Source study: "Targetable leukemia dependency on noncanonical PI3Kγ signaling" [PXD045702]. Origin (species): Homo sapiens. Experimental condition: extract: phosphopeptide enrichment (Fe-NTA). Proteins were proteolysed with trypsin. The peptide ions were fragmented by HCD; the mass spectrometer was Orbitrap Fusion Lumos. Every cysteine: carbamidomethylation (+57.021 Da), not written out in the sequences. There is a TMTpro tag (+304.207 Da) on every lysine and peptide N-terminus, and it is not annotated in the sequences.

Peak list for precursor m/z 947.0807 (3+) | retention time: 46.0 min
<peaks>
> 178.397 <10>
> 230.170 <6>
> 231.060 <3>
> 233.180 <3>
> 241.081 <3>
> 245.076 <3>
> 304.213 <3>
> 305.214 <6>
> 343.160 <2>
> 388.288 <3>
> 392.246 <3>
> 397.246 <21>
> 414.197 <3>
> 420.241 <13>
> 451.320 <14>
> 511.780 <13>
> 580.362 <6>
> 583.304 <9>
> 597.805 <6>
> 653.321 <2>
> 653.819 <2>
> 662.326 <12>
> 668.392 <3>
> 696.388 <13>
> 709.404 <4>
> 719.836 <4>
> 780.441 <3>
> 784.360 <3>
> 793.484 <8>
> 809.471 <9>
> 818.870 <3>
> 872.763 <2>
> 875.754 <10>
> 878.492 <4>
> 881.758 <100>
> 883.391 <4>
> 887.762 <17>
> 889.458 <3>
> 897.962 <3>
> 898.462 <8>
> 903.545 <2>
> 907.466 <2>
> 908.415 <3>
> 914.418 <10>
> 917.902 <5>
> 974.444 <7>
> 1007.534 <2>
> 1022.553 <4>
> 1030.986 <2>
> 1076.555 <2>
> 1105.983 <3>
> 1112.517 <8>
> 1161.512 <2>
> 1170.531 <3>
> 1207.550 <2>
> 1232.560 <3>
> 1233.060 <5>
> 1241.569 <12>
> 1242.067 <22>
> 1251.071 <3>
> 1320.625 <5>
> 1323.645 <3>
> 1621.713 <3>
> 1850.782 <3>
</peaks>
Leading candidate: DYLLS[+79.9663]ES[+79.9663]EDEGDNDGERK - 99%
Calculated monoisotopic mass: 2838.2131 Da
Precursor mass error: +2.5 ppm
Share of listed intensity explained: 37%
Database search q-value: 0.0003
Protein match: U3 small nucleolar RNA-associated protein 14 homolog A (UTP14A, Q9BVJ6)
Protein's organism: Homo sapiens
Order not fixed by the main ion series: S5-S7, G11-D12, N13-D14, G15-E16
Fragment assignments:
451.320,y1 +K
304.213,y2²⁺ +R
793.484,y4 +GE
397.246,y4²⁺
1022.553,y6 +ND
511.780,y6²⁺
597.805,y8²⁺ +GD
1323.645,y9 +E
662.326,y9²⁺
719.836,y10²⁺ +D
784.360,y11²⁺ +E
420.241,b1 +D
583.304,b2 +Y
696.388,b3 +L
809.471,b4 +L
653.321,y9-H2O²⁺
653.819,y9-NH3²⁺
818.870,y12-H3PO4²⁺
883.391,y13-H3PO4²⁺
1161.512,y17-H3PO4²⁺
878.492,b5-H3PO4
1007.534,b6-H3PO4
392.246,a1
668.392,a3
914.418,p-H3PO4³⁺
305.214,whole tag